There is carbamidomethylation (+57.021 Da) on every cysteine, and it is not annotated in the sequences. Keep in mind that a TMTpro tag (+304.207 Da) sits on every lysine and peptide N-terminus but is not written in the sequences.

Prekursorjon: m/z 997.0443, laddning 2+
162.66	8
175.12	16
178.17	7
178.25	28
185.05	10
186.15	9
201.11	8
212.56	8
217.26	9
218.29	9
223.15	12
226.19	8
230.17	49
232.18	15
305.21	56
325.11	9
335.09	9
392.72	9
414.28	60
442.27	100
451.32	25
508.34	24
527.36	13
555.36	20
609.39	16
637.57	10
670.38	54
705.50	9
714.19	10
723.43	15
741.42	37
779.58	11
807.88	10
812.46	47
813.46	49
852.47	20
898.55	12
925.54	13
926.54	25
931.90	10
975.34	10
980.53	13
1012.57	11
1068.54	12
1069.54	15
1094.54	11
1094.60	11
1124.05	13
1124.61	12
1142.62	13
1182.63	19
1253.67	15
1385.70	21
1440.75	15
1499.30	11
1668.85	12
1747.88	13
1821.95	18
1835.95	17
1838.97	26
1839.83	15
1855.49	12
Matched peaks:
451.32	y1
508.34	y2
609.39	y3
723.43	y4
852.47	y5
1068.54	y7
442.27	b1
555.36	b2
670.38	b3
741.42	b4
812.46	b5
925.54	b6
1012.57	b7
414.28	a1
527.36	a2
305.21	tag ion
813.46	b5 13C
1069.54	y7 13C
Putative peptide: HIDAALSEENTGK
Est. probability: 99%
Monoisotopic mass: 1992.0773 Da | Mass error: -1.6 ppm | Matched intensity: 50% | Bond coverage: 12 of 12 | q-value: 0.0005 | Protein: Interstitial collagenase (MMP1, P03956) | Position in protein: 376-388 | Protein's organism: Homo sapiens | Precursor neutral mass: 1992.074 Da | Order taken from the database: none

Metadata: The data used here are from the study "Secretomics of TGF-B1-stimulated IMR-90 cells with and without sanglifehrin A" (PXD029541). The origin of the sample is Homo sapiens. The sample: strain: IMR-90; material: lung fibroblast culture supernatant (secretome); method: TMT multiplexed, Orbitrap Fusion Lumos; extract: tryptic peptides. Enzymatic digestion was performed using trypsin.